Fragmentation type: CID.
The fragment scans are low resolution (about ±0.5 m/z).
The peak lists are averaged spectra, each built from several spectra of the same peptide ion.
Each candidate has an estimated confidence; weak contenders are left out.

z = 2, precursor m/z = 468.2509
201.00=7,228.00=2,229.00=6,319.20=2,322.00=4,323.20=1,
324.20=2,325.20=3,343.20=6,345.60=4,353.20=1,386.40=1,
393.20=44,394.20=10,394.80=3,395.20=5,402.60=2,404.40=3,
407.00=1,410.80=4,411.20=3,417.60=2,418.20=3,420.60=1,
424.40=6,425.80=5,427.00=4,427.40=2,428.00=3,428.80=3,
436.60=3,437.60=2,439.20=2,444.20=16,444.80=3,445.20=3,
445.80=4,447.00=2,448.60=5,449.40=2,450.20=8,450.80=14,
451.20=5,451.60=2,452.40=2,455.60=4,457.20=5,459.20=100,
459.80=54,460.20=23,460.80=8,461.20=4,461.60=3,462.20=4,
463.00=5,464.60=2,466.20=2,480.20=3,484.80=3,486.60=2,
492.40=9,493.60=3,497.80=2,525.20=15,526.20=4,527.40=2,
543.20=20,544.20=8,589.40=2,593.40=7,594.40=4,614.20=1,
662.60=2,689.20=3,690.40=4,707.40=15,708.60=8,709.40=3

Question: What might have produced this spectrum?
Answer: DLNTVAFR (99%)

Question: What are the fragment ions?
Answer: 393.20 [y3]; 492.40 [y4]; 593.40 [y5]; 707.40 [y6]; 343.20 [b3]; 444.20 [b4]; 543.20 [b5]; 690.40 [y6-NH3]; 325.20 [b3-H2O]; 525.20 [b5-H2O]; 459.20 [prec-H2O²⁺]; 394.20 [y3 13C]; 544.20 [b5 13C]; 708.60 [y6 13C]